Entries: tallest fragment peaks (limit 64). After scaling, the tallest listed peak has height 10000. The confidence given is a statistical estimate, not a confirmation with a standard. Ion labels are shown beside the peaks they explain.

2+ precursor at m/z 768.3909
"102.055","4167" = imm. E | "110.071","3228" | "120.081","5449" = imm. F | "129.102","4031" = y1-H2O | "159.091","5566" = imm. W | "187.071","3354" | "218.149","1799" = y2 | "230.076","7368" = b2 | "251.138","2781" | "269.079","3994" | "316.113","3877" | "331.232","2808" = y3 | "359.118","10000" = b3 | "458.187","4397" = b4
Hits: {"[Carbamyl]-GEEVAFWTELLAK": "tentative, 40%"}
Observed mass: 1534.767 Da

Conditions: The sample is from Rattus norvegicus. Sample details: method: nanoLC-MS/MS, data-dependent acquisition, label-free. Proteins were cut into peptides with trypsin.